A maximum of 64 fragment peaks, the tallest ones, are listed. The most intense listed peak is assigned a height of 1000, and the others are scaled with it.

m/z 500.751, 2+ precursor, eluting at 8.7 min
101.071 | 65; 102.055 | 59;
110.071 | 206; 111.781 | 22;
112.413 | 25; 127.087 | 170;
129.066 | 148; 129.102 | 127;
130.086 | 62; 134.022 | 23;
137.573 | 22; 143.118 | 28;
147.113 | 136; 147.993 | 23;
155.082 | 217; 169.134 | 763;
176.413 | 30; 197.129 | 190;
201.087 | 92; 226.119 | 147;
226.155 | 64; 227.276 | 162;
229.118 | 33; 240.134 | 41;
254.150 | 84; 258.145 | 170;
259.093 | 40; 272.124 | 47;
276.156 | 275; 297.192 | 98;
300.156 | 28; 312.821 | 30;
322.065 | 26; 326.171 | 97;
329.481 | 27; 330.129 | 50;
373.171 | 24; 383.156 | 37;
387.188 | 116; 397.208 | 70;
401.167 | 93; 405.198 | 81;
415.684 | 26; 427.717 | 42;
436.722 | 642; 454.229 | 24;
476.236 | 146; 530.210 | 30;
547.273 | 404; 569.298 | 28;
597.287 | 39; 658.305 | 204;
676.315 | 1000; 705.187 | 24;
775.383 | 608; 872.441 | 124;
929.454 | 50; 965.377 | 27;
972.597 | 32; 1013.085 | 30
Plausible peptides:
#1 AGPVEAAEEK (very strong, 99%)
Modifications: none
Share of listed intensity explained: 86%
Peptide ends: one end was not made by the enzyme
Residues the ladder does not order: none
Fragment annotation:
101.071 | 65 a2+; 102.055 | 59 imm E;
110.071 | 206 unknown; 111.781 | 22 unknown;
112.413 | 25 unknown; 127.087 | 170 int(GP-CO);
129.066 | 148 b2+; 129.102 | 127 y1-H2O+;
130.086 | 62 y1-NH3+; 134.022 | 23 unknown;
137.573 | 22 unknown; 143.118 | 28 unknown;
147.113 | 136 y1+; 147.993 | 23 unknown;
155.082 | 217 int(GP); 169.134 | 763 int(PV-CO);
176.413 | 30 unknown; 197.129 | 190 int(PV);
201.087 | 92 int(EA); 226.119 | 147 b3+;
226.155 | 64 unknown; 227.276 | 162 unknown;
229.118 | 33 int(VE); 240.134 | 41 unknown;
254.150 | 84 int(GPV); 258.145 | 170 y2-H2O+;
259.093 | 40 int(EE); 272.124 | 47 int(EAA);
276.156 | 275 y2+; 297.192 | 98 unknown;
300.156 | 28 int(VEA); 312.821 | 30 unknown;
322.065 | 26 unknown; 326.171 | 97 int(PVE);
329.481 | 27 unknown; 330.129 | 50 int(AEE);
373.171 | 24 unknown; 383.156 | 37 unknown;
387.188 | 116 y3-H2O+; 397.208 | 70 int(PVEA);
401.167 | 93 int(EAAE); 405.198 | 81 y3+;
415.684 | 26 unknown; 427.717 | 42 y8-H2O++;
436.722 | 642 y8++; 454.229 | 24 b5+;
476.236 | 146 y4+; 530.210 | 30 unknown;
547.273 | 404 y5+; 569.298 | 28 unknown;
597.287 | 39 int(PVEAAE); 658.305 | 204 y6-H2O+;
676.315 | 1000 y6+; 705.187 | 24 unknown;
775.383 | 608 y7+; 872.441 | 124 y8+;
929.454 | 50 y9+; 965.377 | 27 unknown;
972.597 | 32 unknown; 1013.085 | 30 unknown

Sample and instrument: The digest was prepared with trypsin. Note that fragmentation was by HCD.